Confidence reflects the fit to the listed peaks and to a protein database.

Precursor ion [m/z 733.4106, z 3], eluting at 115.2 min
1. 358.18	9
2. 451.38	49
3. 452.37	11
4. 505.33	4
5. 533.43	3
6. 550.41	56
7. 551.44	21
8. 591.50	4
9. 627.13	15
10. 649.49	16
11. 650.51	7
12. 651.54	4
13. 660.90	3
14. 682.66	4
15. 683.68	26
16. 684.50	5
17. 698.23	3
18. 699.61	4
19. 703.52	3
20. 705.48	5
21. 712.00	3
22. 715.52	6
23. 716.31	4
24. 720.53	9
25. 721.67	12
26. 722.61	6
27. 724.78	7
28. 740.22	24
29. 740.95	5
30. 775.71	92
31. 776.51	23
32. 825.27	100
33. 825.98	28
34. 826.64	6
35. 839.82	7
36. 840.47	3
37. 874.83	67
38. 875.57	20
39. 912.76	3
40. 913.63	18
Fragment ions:
mz,ion
451.38,y1
452.37,y1 isotope
533.43,y2-NH3
550.41,y2
551.44,y2 isotope
591.50,b7++
627.13,b8++
649.49,y3
650.51,y3 isotope
683.68,b9++
703.52,y4-NH3
720.53,y4
740.22,b10++
775.71,b11++
825.27,b12++
874.83,b13++
Assignment: [TMTpro]-C[Carbamidomethyl]QWSEADALLAVVK[TMTpro], 90%
Elemental formula: C86[13C]14H162N20[15N]4O28S
Calculated mass: 2197.2062 Da
Intensity explained: 72%
Neutral mass: 2197.210 Da
Residues the ladder does not order: C1-D7

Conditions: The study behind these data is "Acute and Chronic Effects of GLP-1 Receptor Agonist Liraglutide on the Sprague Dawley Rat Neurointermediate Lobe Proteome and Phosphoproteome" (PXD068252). organism=Rattus norvegicus. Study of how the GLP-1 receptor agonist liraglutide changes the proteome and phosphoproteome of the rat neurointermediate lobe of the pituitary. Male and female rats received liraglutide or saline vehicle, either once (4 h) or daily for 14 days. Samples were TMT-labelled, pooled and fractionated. Sample conditions: material: neurointermediate lobe of pituitary; strain: Sprague Dawley; fraction: 10. Protein digestion was performed with trypsin. Setup: Orbitrap Fusion Lumos, CID. The fragment scans are low resolution (about ±0.5 m/z).